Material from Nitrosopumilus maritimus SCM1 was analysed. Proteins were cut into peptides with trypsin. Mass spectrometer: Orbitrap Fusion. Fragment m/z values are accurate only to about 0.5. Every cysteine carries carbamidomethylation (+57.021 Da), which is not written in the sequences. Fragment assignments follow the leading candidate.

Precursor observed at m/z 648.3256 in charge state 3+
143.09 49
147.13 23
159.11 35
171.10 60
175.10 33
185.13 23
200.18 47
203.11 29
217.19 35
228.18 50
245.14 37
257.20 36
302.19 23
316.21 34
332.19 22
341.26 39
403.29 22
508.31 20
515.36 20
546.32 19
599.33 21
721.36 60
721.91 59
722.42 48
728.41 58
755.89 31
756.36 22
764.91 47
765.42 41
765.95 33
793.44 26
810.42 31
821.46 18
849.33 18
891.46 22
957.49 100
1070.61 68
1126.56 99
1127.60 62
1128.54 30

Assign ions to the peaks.
147.13: y1, 793.44: y6, 515.36: y8²⁺, 1126.56: y9, 721.36: y12²⁺, 764.91: y13²⁺, 821.46: y14²⁺, 171.10: b2, 302.19: b3, 728.41: b7-H2O, 143.09: a2, 599.33: b6 or y10²⁺, 756.36: y13-NH3²⁺ or y13-H2O²⁺, 159.11: imm. W, 1127.60: y9+i

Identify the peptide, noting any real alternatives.
VAMLSPFAPHVAEEMWK
Est. probability: 99%